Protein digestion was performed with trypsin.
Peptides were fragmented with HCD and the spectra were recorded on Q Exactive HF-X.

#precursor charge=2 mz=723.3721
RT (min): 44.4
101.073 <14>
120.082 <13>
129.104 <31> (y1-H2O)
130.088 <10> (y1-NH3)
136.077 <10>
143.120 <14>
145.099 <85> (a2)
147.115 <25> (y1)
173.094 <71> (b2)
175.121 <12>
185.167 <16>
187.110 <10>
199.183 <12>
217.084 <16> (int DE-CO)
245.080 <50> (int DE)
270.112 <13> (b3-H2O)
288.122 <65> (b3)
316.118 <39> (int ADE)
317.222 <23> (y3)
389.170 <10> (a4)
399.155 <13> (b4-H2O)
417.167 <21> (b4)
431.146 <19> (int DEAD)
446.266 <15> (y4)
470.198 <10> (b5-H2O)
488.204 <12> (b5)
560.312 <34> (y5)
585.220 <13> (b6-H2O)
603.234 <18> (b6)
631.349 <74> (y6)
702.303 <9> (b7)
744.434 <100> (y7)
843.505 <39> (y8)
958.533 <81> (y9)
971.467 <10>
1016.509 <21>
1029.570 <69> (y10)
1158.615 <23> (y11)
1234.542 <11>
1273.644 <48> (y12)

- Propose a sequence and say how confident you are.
  TADEADVLANEGLK
Chance of being right: 99%

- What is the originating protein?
  Phosphoketolase family protein (KII88_08430, A0AB35G1H8, Leuconostoc gelidum), residues 612 to 625; number of other genes with the same peptide: 1.